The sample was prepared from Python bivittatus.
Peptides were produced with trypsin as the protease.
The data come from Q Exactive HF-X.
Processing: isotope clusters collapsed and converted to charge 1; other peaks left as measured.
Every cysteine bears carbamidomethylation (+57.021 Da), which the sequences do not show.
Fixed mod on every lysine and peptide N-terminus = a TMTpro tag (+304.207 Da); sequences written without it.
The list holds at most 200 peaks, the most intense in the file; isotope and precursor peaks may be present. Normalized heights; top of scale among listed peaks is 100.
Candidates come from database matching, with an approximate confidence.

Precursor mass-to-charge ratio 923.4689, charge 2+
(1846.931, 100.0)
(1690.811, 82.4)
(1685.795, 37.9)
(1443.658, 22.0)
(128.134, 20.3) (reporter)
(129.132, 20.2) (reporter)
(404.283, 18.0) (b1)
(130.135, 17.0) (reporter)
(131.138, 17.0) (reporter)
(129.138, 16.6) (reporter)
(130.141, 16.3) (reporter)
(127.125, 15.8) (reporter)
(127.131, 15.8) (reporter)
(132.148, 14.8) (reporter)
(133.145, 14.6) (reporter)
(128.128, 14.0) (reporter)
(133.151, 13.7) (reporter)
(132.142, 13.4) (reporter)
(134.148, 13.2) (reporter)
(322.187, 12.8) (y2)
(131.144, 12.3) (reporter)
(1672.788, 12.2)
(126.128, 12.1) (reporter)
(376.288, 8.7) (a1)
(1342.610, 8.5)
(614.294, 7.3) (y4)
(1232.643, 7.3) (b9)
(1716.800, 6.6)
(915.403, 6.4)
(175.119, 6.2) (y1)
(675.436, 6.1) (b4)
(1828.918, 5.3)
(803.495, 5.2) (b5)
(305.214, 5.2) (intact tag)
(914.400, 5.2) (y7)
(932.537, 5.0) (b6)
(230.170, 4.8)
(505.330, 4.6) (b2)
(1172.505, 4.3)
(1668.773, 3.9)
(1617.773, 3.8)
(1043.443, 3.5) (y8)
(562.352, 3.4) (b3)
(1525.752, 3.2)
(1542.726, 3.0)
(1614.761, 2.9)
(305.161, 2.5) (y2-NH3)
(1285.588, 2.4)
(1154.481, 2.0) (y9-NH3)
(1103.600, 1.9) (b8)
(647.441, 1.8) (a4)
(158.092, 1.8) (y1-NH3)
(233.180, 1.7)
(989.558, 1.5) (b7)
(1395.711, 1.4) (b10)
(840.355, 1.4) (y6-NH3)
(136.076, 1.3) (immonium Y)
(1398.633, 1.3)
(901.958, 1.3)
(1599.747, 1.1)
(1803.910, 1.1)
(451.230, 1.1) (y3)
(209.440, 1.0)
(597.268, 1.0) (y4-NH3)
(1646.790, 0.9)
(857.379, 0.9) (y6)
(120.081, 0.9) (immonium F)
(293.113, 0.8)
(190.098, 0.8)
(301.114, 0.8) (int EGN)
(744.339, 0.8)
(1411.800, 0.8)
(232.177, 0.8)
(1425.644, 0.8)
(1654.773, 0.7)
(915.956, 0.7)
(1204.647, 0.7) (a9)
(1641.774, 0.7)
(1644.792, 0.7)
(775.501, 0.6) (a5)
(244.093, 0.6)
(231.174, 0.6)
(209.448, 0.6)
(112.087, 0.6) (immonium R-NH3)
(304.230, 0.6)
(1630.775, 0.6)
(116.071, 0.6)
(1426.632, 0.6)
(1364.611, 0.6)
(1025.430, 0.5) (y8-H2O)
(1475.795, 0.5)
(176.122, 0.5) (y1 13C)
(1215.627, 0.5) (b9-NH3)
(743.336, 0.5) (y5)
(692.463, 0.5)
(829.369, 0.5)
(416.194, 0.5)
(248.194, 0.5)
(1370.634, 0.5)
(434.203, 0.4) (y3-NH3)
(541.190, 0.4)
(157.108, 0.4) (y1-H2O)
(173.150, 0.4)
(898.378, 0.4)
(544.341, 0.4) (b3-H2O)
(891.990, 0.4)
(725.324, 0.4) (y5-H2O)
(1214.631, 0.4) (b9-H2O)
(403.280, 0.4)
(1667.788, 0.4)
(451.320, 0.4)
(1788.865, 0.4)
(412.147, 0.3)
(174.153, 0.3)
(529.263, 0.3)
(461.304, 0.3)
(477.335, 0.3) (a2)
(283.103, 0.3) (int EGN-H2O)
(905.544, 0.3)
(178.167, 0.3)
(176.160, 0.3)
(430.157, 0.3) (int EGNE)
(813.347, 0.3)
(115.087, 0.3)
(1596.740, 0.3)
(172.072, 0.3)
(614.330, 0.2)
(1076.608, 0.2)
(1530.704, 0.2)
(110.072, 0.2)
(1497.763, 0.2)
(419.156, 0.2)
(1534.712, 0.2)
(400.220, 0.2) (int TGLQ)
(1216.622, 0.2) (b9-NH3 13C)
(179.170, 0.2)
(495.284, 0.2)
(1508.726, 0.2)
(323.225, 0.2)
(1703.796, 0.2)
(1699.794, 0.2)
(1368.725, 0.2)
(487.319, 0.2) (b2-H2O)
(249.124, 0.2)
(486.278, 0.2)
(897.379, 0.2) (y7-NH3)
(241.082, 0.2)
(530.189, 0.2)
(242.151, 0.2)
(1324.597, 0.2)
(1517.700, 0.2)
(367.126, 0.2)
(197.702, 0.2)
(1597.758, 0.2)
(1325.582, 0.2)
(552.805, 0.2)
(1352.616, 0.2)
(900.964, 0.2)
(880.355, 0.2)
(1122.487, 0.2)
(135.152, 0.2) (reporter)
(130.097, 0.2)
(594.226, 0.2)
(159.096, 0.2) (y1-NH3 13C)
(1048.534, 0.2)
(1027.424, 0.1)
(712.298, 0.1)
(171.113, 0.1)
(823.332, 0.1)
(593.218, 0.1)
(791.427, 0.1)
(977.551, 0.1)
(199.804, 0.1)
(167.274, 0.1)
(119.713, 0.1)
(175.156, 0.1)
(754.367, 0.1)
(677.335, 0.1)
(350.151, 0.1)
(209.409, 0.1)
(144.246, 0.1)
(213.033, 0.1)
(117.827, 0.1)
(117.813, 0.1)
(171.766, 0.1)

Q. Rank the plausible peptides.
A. {"VTGLQEGNEYEFR": "99%"}

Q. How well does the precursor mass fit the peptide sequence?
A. Calculated m/z 923.4687 implies an error of +0.2 ppm.

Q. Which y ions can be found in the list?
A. y1, y2, y3, y4, y5, y6, y7 and y8.

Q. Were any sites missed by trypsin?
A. It has none.

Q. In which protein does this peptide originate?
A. Titin (TTN, A0A9F5I8Y1), residues 19927 to 19939.